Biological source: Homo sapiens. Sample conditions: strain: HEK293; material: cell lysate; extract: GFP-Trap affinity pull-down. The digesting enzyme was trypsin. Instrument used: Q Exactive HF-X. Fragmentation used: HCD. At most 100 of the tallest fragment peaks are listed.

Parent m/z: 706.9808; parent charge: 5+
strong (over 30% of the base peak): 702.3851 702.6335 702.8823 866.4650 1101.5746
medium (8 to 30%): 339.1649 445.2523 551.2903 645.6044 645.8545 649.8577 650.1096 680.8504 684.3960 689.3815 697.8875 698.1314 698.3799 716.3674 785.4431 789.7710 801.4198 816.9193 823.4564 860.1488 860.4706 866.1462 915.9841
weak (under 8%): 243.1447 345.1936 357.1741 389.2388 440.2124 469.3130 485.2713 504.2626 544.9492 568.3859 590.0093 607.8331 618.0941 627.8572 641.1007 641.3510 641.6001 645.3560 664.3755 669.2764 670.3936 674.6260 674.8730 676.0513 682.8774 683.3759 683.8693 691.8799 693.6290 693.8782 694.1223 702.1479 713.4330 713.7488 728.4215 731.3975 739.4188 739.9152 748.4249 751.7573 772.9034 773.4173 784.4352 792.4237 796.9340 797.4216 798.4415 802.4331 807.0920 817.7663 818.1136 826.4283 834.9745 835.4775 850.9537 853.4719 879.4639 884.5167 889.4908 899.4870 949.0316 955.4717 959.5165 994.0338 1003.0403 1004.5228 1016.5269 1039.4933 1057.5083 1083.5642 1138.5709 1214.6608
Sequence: DQKLPHLERITEGDVVVGIASSGLHSNGFSLVR (highly likely)
PTMs: none
Precursor mass error: +1.0 ppm
Bonds covered: 10 of 32
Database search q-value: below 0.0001
Observed mass: 3529.868 Da
Order not fixed by the main ion series: D1-L4, P5-D14, S21-L24, N27-R33
Interpreted peaks: 485.27 (b_4), 544.95 (b_14+++), 680.85 (y_13++), 716.37 (y_14++), 772.90 (y_15++), 792.42 (y_7), 801.42 (y_16++), 816.92 (b_14++), 850.95 (y_17++), 879.46 (y_8), 915.98 (b_16++), 994.03 (b_18++), 1016.53 (y_9)